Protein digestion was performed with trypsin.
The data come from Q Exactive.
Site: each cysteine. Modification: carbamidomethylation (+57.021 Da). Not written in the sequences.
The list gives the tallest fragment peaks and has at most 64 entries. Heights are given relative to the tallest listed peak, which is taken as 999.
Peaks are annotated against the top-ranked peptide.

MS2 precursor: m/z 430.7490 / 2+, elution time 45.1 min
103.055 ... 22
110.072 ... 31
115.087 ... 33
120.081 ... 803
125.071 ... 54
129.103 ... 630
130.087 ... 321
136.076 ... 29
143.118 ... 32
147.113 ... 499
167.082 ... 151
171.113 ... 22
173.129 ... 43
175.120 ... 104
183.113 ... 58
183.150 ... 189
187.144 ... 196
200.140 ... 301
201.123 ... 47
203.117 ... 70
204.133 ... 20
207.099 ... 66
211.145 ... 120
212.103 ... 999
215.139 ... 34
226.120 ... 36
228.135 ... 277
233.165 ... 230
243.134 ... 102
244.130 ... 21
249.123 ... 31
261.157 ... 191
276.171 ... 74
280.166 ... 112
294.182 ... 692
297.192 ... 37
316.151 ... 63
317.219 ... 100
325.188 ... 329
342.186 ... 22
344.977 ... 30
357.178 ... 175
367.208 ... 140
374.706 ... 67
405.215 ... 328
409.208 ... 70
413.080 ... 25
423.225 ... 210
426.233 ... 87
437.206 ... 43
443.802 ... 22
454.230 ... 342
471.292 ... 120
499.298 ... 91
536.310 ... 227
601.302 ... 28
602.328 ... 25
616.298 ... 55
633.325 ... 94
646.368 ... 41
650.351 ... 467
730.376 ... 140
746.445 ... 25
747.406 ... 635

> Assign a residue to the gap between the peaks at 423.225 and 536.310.
The spacing comes out at 113.085. That corresponds to leucine or isoleucine (L/I), residue mass 113.084.

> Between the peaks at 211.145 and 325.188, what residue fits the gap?
For a gap of 114.043, the match is asparagine (N), with residue mass 114.043.

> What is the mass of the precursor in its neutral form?
The calculation (m/z − 1.00728) × 2 returns 859.483 Da.

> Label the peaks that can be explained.
212.10 is PN internal, 120.08 is immonium F, 294.18 is y2, 747.41 is y6, 129.10 is y1-H2O, 147.11 is y1, 650.35 is y5, 454.23 is PNIE internal, 325.19 is b3, 405.22 is y3-H2O, 130.09 is y1-NH3, 200.14 is NI-CO internal, 228.14 is NI internal, 536.31 is y4, 423.23 is y3, 183.15 is a2, 357.18 is NIE internal, 730.38 is y6-NH3, 211.15 is b2, 243.13 is IE internal, 633.33 is y5-NH3, 276.17 is y2-H2O, 297.19 is a3, 215.14 is IE-CO internal, 601.30 is PNIEF internal

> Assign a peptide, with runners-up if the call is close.
LPNIEFK
Confidence: 99%

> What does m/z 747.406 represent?
At m/z 747.406: y6, corresponding to the last 6 residues (PNIEFK), charge 1+.

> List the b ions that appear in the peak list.
b2 and b3.

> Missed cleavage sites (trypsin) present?
There are none.